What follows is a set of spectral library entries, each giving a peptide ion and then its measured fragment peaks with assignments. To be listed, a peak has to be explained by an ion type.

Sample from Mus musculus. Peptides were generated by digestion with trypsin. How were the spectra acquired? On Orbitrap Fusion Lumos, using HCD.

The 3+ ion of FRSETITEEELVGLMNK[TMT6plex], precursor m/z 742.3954
120.081 45 immonium F
187.144 37 int(TI-CO)
203.102 35 int(ET-CO)
213.087 48 int(ET-H2O)
215.139 49 int(TI)
230.170 437 intact tag
231.097 134 int(ET)
241.082 125 int(EE-H2O)
259.092 179 int(EE)
270.181 43 int(LVG)
287.150 44 b2-NH3
360.140 73 int(TEE)
370.124 36 int(EEE-H2O)
376.276 374 y1
388.135 37 int(EEE)
473.292 77 y2-NH3
489.182 34 int(TEEE)
490.319 822 y2
520.251 50 b4
547.262 36 b9++
604.333 38 y3-NH3
621.298 95 b5
621.359 808 y3
706.388 94 a6
734.383 250 b6
734.443 174 y4
774.441 62 y5-NH3
791.465 896 y5
817.419 90 b7-H2O
835.431 161 b7
890.533 195 y6
936.479 64 a8
964.473 352 b8
1065.521 100 a9
1093.516 325 b9
1094.518 335 b9 iso1
1194.563 299 a10
1195.566 345 a10 iso1
1204.548 40 b10-H2O
1205.548 57 b10-H2O iso1
1222.558 865 b10
1223.561 999 b10 iso1
1307.646 135 a11
1335.642 200 b11
1336.645 253 b11 iso1
1463.734 38 a13
1491.731 98 b13
P(correct): 99%

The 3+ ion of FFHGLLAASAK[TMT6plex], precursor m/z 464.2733
120.081 227 immonium F
141.066 25 int(AS-H2O)
159.076 64 int(AS)
195.088 149 int(HG)
230.170 285 intact tag
267.149 25 a2
285.135 70 int(FH)
308.172 118 int(HGL)
342.156 91 int(FHG)
376.276 999 y1
414.192 72 b3-H2O
421.256 67 int(HGLL)
432.203 144 b3
447.313 577 y2
455.240 69 int(FHGL)
461.230 27 a4
489.224 210 b4
516.334 52 y3-H2O
534.345 523 y3
574.313 129 a5
587.371 73 y4-H2O
602.308 249 b5
605.382 129 y4
658.407 27 y5-H2O
676.419 26 y5
687.397 48 a6
715.392 108 b6
758.435 28 a7
786.429 80 b7
P(correct): 99%

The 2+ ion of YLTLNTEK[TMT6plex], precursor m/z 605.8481
136.076 841 immonium Y
187.144 452 int(LT-CO)
188.103 28 int(NT-CO)
197.128 88 int(LT-H2O)
215.139 180 int(LT)
216.098 39 int(NT)
228.134 49 int(LN)
230.170 586 intact tag
249.160 877 a2
277.155 461 b2
329.182 37 int(TLN)
351.703 51 y4-H2O++
352.195 76 y4-NH3++
360.192 390 b3-H2O
376.276 798 y1
378.202 182 b3
487.308 110 y2-H2O
505.319 595 y2
588.356 70 y3-H2O
702.398 119 y4-H2O
703.382 448 y4-NH3
720.409 999 y4
815.480 36 y5-H2O
816.467 100 y5-NH3
833.493 408 y5
916.529 56 y6-H2O
917.514 109 y6-NH3
934.540 380 y6
P(correct): 98%

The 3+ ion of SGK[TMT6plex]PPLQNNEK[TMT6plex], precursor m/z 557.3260
167.118 37 int(PP-CO)
183.149 105 int(PL-CO)
195.113 52 int(PP)
211.144 38 int(PL)
230.170 678 intact tag
300.189 125 b4++
308.197 40 int(PPL)
339.203 39 int(PLQ)
348.716 130 b5++
376.275 374 y1
405.258 69 b6++
415.286 126 int(GK[TMT6plex])
436.255 85 int(PPLQ)
469.287 86 b7++
474.323 255 a3
484.308 40 b3-H2O
487.308 72 y2-H2O
502.318 999 b3
505.318 222 y2
550.299 33 int(PPLQN)
576.316 56 y8-NH3++
584.829 113 y8++
599.374 63 b4
602.335 62 y3-NH3
619.361 291 y3
716.379 65 y4-NH3
733.404 377 y4
781.513 109 a6
809.507 76 b6
843.450 47 y5-H2O
844.436 218 y5-NH3
861.462 180 y5
974.544 91 y6
1054.574 63 y7-NH3
1071.599 96 y7
P(correct): 99%

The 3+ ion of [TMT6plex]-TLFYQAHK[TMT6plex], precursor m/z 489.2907
120.081 169 immonium F
136.076 511 immonium Y
181.108 14 int(AH-CO)
209.103 35 int(AH)
230.170 321 intact tag
257.171 256 y2++
292.129 36 int(YQ)
292.690 39 y3++
303.223 33 a1
331.218 191 b1
348.206 31 y4-NH3++
359.249 16 y1-NH3
376.276 652 y1
416.307 79 a2
426.292 48 b2-H2O
438.251 14 y5++
444.302 582 b2
495.325 23 y2-H2O
513.335 390 y2
563.375 184 a3
584.372 256 y3
591.370 999 b3
694.420 18 y4-H2O
695.404 90 y4-NH3
712.430 42 y4
726.439 130 a4
754.434 353 b4
854.497 58 a5
875.493 32 y5
882.492 196 b5
925.532 14 a6
936.502 18 b6-NH3
953.530 56 b6
1022.562 15 y6
P(correct): 99%

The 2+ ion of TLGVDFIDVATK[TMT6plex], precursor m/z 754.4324
120.081 103 immonium F
157.097 59 int(GV)
187.144 595 a2
197.128 28 b2-H2O
215.103 41 int(VD)
215.139 359 b2
230.170 230 intact tag
233.165 55 int(FI-CO)
235.108 122 int(DF-CO)
254.150 36 b3-H2O
261.160 24 int(FI)
263.103 117 int(DF)
270.181 24 int(LGV)
272.124 191 int(GVD)
272.160 429 b3
286.140 29 int(DVA)
362.171 24 int(VDF)
376.187 104 int(DFI)
376.276 387 y1
385.208 72 int(LGVD)
387.188 24 int(DVAT)
419.193 45 int(GVDF)
459.313 25 y2-H2O
468.245 61 b5-H2O
477.323 573 y2
486.256 30 b5
491.214 63 int(DFID)
530.351 41 y3-H2O
548.361 820 y3
615.314 42 b6-H2O
629.418 26 y4-H2O
647.429 615 y4
744.446 56 y5-H2O
745.429 24 precursor-H2O++
762.456 999 y5
857.529 26 y6-H2O
875.539 480 y6
1022.607 247 y7
1119.623 38 y8-H2O
1137.634 338 y8
1236.705 23 y9
1293.724 90 y10
P(correct): 99%